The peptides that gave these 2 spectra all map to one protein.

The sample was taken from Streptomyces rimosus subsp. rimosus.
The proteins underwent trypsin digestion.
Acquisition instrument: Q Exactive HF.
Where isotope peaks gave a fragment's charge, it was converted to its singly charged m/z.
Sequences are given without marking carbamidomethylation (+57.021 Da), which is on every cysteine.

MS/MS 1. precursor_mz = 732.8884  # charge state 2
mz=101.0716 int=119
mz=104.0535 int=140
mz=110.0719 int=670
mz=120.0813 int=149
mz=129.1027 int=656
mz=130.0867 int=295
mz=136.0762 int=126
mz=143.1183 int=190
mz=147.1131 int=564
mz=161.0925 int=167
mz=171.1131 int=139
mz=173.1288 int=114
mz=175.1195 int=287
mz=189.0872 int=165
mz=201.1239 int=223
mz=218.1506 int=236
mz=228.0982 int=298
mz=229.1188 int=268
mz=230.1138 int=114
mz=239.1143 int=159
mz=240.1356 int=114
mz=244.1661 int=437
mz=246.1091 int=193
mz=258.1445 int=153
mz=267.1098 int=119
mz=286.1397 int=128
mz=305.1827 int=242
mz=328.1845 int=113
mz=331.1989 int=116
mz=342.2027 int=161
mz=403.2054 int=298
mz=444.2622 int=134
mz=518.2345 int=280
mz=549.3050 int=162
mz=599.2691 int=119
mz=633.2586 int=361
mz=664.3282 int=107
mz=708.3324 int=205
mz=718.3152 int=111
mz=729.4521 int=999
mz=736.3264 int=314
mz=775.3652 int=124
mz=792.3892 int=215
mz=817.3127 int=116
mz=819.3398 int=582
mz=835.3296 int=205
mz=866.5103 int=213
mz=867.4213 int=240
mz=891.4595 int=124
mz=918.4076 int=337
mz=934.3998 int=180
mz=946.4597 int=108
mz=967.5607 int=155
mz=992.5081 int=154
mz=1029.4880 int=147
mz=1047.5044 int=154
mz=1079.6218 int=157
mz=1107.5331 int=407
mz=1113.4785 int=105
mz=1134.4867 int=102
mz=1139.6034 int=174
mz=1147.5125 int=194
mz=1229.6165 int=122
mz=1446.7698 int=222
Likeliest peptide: [Gln->pyro-Glu]-QTLGDTHPLTLSAK, very high
Annotation: Q immonium (101.0716), H immonium (110.0719), y1-H2O (129.1027), y1-NH3 (130.0867), y1 (147.1131), y2-NH3 (201.1239), y2 (218.1506), internal LGD (286.1397), y3 (305.1827), b6 (599.2691), a7 (708.3324), b7-H2O (718.3152), y7 (729.4521), b7 (736.3264), y8 (866.5103), b9 (946.4597), y9 (967.5607), b10 (1047.5044), y11 (1139.6034), b12-H2O (1229.6165)

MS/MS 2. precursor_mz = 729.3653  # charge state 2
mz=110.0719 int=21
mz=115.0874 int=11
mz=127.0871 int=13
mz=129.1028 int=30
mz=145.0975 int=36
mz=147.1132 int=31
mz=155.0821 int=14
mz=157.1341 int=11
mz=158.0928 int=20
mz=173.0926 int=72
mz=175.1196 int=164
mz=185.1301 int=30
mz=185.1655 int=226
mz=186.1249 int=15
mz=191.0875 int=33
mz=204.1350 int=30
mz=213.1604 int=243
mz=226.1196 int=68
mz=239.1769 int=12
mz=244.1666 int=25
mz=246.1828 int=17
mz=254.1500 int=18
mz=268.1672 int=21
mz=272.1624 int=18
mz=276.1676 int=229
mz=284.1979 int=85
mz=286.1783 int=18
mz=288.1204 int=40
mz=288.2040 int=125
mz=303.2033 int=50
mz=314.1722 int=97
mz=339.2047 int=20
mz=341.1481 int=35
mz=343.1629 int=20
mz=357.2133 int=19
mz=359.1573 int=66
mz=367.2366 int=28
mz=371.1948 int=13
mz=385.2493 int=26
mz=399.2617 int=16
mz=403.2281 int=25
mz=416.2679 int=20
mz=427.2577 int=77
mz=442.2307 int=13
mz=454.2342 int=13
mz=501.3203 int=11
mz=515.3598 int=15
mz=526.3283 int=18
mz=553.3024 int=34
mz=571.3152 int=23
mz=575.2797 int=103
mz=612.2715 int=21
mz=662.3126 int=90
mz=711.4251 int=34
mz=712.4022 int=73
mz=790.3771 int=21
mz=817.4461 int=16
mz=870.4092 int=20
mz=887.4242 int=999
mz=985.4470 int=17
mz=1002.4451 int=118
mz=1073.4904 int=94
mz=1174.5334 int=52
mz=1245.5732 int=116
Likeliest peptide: VLATADPQSPSDTR, very high
Annotation: internal AT-CO (145.0975), internal AT-H2O (155.0821), internal LA-CO (157.1341), y1-NH3 (158.0928), internal AT (173.0926), y1 (175.1196), internal LA (185.1301), a2 (185.1655), b2 (213.1604), internal PQ (226.1196), internal LAT-H2O (268.1672), y2 (276.1676), b3 (284.1979), internal LAT (286.1783), internal TAD (288.1204), internal DPQ (341.1481), internal LATA (357.2133), internal ATAD (359.1573), b4-H2O (367.2366), b4 (385.2493), b6-H2O (553.3024), b6 (571.3152), y5 (575.2797), y6 (662.3126), y7 (790.3771), y8 (887.4242), y9 (1002.4451), y10 (1073.4904), y11 (1174.5334), y12 (1245.5732)

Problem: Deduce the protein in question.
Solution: NB-ARC domain protein (SRIMR7_12925, A0ABY3YYC4).

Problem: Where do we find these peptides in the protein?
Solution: VLATADPQSPSDTR (525-538), QTLGDTHPLTLSAK (932-945).

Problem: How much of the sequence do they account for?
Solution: A total of 28 of 1001 residues (3%).